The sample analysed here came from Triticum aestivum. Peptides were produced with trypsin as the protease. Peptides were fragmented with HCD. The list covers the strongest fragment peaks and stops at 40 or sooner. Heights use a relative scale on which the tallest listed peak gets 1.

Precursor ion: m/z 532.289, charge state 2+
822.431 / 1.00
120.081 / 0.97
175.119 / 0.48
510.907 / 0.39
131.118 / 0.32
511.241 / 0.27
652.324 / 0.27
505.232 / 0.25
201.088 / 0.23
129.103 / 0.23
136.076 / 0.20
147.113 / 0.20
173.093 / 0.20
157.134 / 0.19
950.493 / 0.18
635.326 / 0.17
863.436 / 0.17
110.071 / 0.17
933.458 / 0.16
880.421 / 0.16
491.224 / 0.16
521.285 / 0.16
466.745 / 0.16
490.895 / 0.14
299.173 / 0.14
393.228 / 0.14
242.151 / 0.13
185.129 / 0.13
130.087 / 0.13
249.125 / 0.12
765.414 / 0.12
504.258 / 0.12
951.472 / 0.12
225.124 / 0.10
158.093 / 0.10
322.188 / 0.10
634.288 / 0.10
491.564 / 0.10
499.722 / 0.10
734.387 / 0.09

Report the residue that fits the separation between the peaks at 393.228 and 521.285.
Spacing 128.057 -> glutamine (Q), residue mass 128.059.

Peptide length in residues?
Residues: 9.

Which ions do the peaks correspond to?
175.119 → y1
322.188 → y2
393.228 → y3
521.285 → y4
652.324 → y5
765.414 → y6
822.431 → y7
950.493 → y8
242.151 → b2
299.173 → b3
158.093 → y1-NH3
504.258 → y4-NH3
933.458 → y8-NH3
225.124 → b2-NH3
120.081 → immonium F

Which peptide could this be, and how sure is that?
IQGLMQAFR
Confidence: 99%

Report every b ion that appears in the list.
b2 and b3.

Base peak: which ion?
The identity of the m/z 822.431 peak is y7: the last 7 residues (GLMQAFR), charge 1+.